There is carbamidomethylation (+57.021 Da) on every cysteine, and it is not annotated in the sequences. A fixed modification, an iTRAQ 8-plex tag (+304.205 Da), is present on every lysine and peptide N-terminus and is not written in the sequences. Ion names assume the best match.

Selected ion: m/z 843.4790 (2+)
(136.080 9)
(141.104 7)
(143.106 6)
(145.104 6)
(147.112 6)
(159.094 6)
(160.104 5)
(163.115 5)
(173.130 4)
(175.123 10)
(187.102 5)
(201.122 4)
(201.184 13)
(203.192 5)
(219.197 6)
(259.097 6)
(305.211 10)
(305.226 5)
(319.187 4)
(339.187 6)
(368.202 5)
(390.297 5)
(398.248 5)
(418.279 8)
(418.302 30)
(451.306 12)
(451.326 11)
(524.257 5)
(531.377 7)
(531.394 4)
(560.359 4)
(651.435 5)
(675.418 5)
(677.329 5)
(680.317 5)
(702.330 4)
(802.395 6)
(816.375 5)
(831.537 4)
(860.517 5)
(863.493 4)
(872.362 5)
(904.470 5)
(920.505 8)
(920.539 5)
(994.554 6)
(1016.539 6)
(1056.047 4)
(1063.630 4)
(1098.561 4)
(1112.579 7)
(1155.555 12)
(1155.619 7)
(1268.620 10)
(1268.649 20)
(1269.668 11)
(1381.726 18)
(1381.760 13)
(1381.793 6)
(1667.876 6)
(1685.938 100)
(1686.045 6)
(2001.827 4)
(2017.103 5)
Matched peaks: 305.211 whole tag, 390.297 a1, 418.302 b1, 531.377 b2, 675.418 b4, 1063.630 b8, 1098.561 y10, 1155.555 y11, 1268.649 y12, 1685.938 parent
Putative peptide: LLGSALFGVGEYR, probability 90%
Mods: only the fixed ones | Theoretical neutral mass: 1684.9455 Da | Precursor mass error: -1.2 ppm | Intensity explained: 36% | Backbone bonds with an ion: 5 of 12 | Precursor neutral mass: 1684.943 Da

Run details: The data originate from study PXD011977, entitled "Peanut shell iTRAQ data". The origin of the sample is Arachis hypogaea. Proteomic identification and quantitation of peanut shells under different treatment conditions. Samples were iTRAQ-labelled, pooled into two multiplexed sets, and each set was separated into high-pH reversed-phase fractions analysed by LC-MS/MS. Conditions of this sample: run type: fraction series; material: shell; extract: high-pH reversed-phase peptide fraction; itraq channels: mixed treatment conditions. Enzyme used for proteolysis: trypsin. MS/MS acquired on TripleTOF 5600.